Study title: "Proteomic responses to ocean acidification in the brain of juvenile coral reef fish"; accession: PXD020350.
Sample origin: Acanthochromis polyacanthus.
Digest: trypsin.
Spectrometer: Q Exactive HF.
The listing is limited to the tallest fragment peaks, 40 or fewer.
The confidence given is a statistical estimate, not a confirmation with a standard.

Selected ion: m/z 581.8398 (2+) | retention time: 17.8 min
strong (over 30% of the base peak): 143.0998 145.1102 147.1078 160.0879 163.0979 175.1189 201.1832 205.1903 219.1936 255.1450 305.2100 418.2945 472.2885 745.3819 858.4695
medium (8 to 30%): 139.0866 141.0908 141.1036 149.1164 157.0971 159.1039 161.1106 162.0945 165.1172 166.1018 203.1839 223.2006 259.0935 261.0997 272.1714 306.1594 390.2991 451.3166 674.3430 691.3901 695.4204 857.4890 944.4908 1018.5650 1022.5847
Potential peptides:
  [+304.2054]-IASDSLPR | almost certain
Monoisotopic mass: 1161.6660 Da; Precursor mass error: -0.9 ppm; Bonds covered: 5 of 7; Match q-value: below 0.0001; Protein's organism: Acanthochromis polyacanthus; Order not fixed by the main ion series: S3-D4, S5-L6
Interpreted peaks: y1+ = 175.1189; y2+ = 272.1714; y4+ = 472.2885; y6+ = 674.3430; y7+ = 745.3819; b1+ = 418.2945; b4+ = 691.3901; y2-NH3+ = 255.1450; a1+ = 390.2991; whole tag = 305.2100